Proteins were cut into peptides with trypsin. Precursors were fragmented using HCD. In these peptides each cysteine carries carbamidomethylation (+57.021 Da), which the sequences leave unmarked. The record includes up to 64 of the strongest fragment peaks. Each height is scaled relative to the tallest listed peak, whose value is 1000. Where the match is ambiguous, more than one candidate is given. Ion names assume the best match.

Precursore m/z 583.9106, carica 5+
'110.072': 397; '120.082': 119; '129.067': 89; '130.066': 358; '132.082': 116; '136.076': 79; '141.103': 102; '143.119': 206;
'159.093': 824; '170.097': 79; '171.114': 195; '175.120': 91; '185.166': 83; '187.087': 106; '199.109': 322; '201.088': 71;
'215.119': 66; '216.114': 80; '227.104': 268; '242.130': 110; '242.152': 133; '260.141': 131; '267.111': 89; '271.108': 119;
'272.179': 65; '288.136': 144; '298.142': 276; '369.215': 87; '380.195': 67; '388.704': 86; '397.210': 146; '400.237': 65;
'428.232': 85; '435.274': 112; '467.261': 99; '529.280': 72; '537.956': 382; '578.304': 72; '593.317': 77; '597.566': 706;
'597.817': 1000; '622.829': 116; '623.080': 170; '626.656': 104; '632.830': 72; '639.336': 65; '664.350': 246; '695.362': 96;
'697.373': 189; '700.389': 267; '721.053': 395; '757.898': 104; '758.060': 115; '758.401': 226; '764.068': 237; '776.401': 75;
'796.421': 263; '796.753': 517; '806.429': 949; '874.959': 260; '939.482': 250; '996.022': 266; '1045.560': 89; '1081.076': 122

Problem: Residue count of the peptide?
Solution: Residues: 25.

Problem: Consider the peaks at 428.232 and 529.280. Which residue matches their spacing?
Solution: For a gap of 101.048, the match is threonine (T), with residue mass 101.048.

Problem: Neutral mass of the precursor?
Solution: By the relation M = (m/z − 1.00728) × 5, M is 2914.517 Da.

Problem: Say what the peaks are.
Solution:
mz,ion
175.120,y_1
435.274,y_3
695.362,y_5
700.389,y_11 2+
467.261,y_11 3+
757.898,y_12 2+
806.429,y_13 2+
537.956,y_13 3+
874.959,y_14 2+
939.482,y_15 2+
626.656,y_15 3+
996.022,y_16 2+
664.350,y_16 3+
1045.560,y_17 2+
697.373,y_17 3+
1081.076,y_18 2+
721.053,y_18 3+
764.068,y_19 3+
796.421,y_20 3+
129.067,b_2
242.152,b_3
428.232,b_4
529.280,b_5
400.237,a_4
143.119,internal GL-CO
171.114,internal GL
199.109,internal TP
201.088,internal EA
227.104,internal PE
260.141,internal WT-CO
267.111,internal EH
288.136,internal WT
298.142,internal PEA
380.195,internal IEH
397.210,internal PEAV
639.336,internal PEAVIE
110.072,imm H
120.082,imm F
159.093,imm W
796.753,y_20 3+ isotope

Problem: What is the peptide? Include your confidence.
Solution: AGLWTPEAVIEHPDAVRQLHMEFLR [secure, 99%]

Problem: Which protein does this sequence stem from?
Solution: S-methylmethionine--homocysteine S-methyltransferase BHMT2 (BHMT2, Q9H2M3), residues 41 to 65.

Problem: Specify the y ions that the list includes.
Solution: y1, y3, y5, y11, y12, y13, y14, y15, y16, y17, y18, y19 and y20.

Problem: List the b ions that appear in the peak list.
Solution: b2, b3, b4 and b5.